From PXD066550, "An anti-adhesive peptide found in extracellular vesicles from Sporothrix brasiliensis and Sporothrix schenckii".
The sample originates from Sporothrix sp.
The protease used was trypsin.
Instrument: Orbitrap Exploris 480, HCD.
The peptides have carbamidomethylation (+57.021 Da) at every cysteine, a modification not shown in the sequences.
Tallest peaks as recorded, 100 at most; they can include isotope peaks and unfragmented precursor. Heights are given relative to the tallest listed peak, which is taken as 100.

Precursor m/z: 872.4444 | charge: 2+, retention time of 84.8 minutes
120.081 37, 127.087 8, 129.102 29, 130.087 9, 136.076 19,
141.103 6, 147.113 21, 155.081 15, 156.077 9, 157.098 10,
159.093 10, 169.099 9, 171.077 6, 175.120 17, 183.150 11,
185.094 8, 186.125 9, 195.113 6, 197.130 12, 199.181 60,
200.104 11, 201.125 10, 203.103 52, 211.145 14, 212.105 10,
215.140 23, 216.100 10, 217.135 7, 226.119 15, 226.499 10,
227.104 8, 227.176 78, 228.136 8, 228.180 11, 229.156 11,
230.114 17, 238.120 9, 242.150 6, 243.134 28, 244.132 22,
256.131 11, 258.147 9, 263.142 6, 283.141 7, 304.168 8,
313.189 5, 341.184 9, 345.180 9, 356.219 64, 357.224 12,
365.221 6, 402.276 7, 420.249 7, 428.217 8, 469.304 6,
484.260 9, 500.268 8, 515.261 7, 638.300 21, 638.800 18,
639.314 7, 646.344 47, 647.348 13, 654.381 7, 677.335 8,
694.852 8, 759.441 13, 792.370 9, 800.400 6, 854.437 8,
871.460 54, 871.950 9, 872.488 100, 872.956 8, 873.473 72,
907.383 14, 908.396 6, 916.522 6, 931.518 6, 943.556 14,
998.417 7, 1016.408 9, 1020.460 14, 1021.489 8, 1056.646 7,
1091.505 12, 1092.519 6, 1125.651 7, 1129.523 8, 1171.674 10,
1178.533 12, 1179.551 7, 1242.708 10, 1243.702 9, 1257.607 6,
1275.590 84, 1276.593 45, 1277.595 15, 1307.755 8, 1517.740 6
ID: LLELPSALDDCDAAIK - almost certain
Modifications: only the fixed ones
Elemental formula: C75H126N18O27S
Theoretical neutral mass: 1742.8761 Da
Mass error: -1.0 ppm
From protein: Hsp90 cochaperone (STI1, A0ABP0CB78)
Protein positions: 452-467
Stretches of unproven order: C11-D12, A13-I15
Fragment assignments: 147.113 (y1); 402.276 (y4); 677.335 (y6); 907.383 (y8); 1020.460 (y9); 1091.505 (y10); 1178.533 (y11); 1275.590 (y12); 638.300 (y12^2); 227.176 (b2); 356.219 (b3); 469.304 (b4); 129.102 (y1-18); 130.087 (y1-17); 500.268 (y5-17); 199.181 (a2); 238.120 (int(PSA-18)); 256.131 (int(PSA)); 228.180 (b2 M+1); 357.224 (b3 M+1); 638.800 (y12^2 M+1); 1276.593 (y12 M+1); 1277.595 (y12 M+2)